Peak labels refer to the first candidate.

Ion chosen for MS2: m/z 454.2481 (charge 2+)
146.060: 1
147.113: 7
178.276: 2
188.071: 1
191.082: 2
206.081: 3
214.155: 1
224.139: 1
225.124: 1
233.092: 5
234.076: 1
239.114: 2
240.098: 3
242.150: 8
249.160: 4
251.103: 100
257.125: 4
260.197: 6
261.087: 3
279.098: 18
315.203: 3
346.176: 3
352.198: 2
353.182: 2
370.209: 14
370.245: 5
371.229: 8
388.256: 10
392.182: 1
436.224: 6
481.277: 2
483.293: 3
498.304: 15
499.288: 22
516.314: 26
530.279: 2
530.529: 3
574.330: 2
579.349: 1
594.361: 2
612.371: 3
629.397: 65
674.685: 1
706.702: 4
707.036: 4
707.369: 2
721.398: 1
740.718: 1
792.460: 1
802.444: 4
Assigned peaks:
y1 147.113
IQ-CO internal 214.155
IQ internal 242.150
a2 251.103
QQ internal 257.125
y2 260.197
b2-H2O 261.087
b2 279.098
y5^2+ 315.203
IQQ internal 370.209
y3-H2O 370.245
y3-NH3 371.229
y3 388.256
b3 392.182
IQQL internal 483.293
y4-H2O 498.304
y4-NH3 499.288
y4 516.314
y5-NH3 612.371
y5 629.397
y6 792.460
Call: DYIQQLK (prob. 99%)
PTMs: none
Formula: C41H66N10O13
Precursor mass error: +0.6 ppm
Explained intensity: 83%
Bond coverage: 6 of 6
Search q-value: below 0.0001
Residues the ladder does not order: none

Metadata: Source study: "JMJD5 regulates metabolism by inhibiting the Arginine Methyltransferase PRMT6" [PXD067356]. Species in the dataset: Homo sapiens and Mus musculus. Experimental condition: genotype: JMJD5 wild type. The digestion used trypsin. Peptides were fragmented with HCD and the spectra were recorded on Orbitrap Fusion Lumos.